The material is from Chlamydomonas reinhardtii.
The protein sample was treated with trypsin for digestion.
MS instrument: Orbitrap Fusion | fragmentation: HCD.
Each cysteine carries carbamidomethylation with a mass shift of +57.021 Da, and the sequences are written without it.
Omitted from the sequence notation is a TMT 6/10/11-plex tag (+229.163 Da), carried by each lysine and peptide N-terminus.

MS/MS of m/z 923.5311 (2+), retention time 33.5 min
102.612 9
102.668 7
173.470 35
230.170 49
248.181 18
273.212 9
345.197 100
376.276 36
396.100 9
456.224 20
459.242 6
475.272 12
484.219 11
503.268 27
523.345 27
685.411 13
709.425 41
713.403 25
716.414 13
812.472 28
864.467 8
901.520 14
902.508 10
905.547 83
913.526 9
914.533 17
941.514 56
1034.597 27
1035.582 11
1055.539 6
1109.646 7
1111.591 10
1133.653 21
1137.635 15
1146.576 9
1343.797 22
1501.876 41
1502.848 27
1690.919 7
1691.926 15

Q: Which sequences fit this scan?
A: N[+0.9840]GTPIVEPVWFK
Estimated probability: 99%

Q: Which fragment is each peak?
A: y1 (376.276), y2 (523.345), y3 (709.425), y5 (905.547), y6 (1034.597), y7 (1133.653), y9 (1343.797), y11 (1501.876), b1 (345.197), b3 (503.268), b5 (713.403), b6 (812.472), b7 (941.514), b9 (1137.635), a3 (475.272), a5 (685.411), a7 (913.526), a9 (1109.646), parent-H2O^2 (914.533), whole tag (230.170)

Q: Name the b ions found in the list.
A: b1, b3, b5, b6, b7 and b9.

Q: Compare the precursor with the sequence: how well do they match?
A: Theoretical m/z 923.5294; mass error +1.9 ppm.